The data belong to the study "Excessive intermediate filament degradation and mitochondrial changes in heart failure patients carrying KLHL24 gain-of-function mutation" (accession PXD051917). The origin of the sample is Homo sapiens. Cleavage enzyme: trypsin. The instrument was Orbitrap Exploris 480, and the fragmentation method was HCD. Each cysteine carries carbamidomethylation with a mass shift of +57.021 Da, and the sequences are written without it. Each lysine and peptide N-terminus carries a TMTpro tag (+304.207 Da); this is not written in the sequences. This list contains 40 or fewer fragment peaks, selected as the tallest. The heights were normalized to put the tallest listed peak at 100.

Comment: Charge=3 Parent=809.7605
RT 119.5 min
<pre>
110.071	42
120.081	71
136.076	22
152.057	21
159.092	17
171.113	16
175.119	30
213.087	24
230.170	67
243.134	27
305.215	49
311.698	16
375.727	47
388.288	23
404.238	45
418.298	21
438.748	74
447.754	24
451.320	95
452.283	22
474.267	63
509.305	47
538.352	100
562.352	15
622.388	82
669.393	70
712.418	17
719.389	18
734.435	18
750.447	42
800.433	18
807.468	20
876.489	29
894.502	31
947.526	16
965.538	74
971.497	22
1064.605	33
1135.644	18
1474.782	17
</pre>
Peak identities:
ion	m/z
imm. F	120.081
int. GL	171.113
tag ion	305.215
y1	451.320
b1	452.283
b2	509.305
y2	538.352
b3	622.388
y3	669.393
b4	750.447
y4	800.433
b5	807.468
b6-H2O	876.489
b6	894.502
b7-H2O	947.526
b7	965.538
y6	971.497
b8	1064.605
b9	1135.644
Matches:
#1 FGLQGSAVASSFGNMMSK	very high
Modifications: only the fixed ones | Chemical formula: C94[13C]14H173N23[15N]4O31S2 | Calculated mass: 2426.2583 Da | Mass error: +0.6 ppm | Source protein: Pantothenate kinase 1 (PANK1, Q8TE04) | Location: 486-503 | Organism: Homo sapiens | Neutral mass: 2426.260 Da | Residues the ladder does not order: S10-F12, G13-N14